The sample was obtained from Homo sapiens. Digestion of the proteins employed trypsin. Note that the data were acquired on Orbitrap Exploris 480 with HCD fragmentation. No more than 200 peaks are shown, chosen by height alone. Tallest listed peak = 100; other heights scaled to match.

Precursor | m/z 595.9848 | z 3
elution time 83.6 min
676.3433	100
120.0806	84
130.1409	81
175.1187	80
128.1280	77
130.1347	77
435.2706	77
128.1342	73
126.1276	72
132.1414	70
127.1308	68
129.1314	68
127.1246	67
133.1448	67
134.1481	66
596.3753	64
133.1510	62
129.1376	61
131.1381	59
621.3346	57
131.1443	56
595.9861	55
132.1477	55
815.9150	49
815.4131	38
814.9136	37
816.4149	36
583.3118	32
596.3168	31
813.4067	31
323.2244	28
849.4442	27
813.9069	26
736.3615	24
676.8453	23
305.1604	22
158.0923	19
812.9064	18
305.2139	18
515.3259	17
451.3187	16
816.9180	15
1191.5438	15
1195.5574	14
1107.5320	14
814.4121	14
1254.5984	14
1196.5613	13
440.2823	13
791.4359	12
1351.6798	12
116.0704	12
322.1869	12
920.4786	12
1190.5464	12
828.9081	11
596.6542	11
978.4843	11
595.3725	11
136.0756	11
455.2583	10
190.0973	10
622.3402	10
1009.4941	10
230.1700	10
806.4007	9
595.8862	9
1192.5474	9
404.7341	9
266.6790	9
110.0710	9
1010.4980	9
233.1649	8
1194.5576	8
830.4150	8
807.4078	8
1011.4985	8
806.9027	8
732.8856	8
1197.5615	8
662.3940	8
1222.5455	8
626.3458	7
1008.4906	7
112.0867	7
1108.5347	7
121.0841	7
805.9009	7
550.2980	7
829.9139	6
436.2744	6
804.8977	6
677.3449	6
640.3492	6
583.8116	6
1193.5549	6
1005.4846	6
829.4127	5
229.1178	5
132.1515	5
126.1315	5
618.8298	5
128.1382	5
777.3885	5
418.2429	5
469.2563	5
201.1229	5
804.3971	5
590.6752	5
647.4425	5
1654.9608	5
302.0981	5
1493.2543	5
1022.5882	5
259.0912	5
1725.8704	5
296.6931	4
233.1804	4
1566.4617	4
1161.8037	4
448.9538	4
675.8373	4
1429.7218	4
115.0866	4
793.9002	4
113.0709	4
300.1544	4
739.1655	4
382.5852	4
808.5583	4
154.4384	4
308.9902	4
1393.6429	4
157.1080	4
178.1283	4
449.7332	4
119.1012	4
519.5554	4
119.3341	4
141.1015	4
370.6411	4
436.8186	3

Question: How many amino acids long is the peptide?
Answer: 12 amino acid residues.

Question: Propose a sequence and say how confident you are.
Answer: [TMTpro]-ARFEELN[Deamidated]ADLFR (0.99)

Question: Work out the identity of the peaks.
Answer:
ion	m/z
imm. R-17	112.09
imm. F	120.08
imm. F isotope	121.08
tag reporter	126.13
tag reporter	126.13
tag reporter	127.12
tag reporter	127.13
tag reporter	128.13
tag reporter	128.13
tag reporter	128.14
tag reporter	129.13
tag reporter	129.14
tag reporter	130.13
tag reporter	130.14
tag reporter	131.14
tag reporter	131.14
tag reporter	132.14
tag reporter	132.15
tag reporter	132.15
tag reporter	133.14
tag reporter	133.15
tag reporter	134.15
y1-18	157.11
y1-17	158.09
y1	175.12
int. LN[Deamidated]-28	201.12
int. LN[Deamidated]	229.12
int. EE	259.09
b2^2	266.68
int. LN[Deamidated]A	300.15
int. N[Deamidated]AD	302.10
y2-17	305.16
cleaved tag	305.21
y2	322.19
b4^2	404.73
y3-17	418.24
y3	435.27
y3 isotope	436.27
b5^2	469.26
b2-17	515.33
y4	550.30
b7^2	583.31
b7^2 isotope	583.81
parent^3	595.99
parent^3 isotope	596.32
parent^3 2nd isotope	596.65
b8^2	618.83
y5	621.33
y5 isotope	622.34
b3-17	662.39
b9^2	676.34
b9^2 isotope	676.85
b9^2 2nd isotope	677.34
b10^2	732.89
y6	736.36
b4-17	791.44
y7	849.44
b5-17	920.48
y8	978.48
y9	1107.53
y9 isotope	1108.53
y10	1254.60
b9	1351.68

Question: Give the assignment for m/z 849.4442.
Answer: m/z 849.4442 is assigned as y7, that is, the last 7 residues (LNADLFR), charge 1+.

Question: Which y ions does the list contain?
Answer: y1, y2, y3, y4, y5, y6, y7, y8, y9 and y10.

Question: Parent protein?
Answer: Heat shock-related 70 kDa protein 2 (HSPA2, P54652), residues 303 to 314; the same sequence is also encoded elsewhere (other genes: 1).